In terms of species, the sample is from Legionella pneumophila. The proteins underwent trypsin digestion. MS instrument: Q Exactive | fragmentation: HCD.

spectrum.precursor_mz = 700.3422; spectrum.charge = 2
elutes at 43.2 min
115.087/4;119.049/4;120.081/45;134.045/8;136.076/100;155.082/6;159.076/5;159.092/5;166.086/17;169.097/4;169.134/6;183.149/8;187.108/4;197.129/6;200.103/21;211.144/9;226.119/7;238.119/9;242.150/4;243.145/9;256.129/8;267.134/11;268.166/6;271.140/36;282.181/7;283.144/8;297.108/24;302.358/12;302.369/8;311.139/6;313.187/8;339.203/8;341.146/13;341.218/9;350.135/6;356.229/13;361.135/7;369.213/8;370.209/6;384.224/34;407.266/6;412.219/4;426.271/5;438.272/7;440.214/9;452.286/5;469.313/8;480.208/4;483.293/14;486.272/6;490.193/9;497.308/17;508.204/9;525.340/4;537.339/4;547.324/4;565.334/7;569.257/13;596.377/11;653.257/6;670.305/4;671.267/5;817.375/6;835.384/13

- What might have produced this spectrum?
  GAAAILVGTSDFYD (near certain)

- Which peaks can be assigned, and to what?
  immonium F 120.081, y1 134.045, immonium Y 136.076, internal-GT 159.076, b3 200.103, a4 243.145, b4 271.140, internal-FY-CO 283.144, y2 297.108, internal-FY 311.139, internal-SDF 350.135, a5 356.229, internal-GTSD 361.135, b5 384.224, a6 469.313, b6 497.308, b7 596.377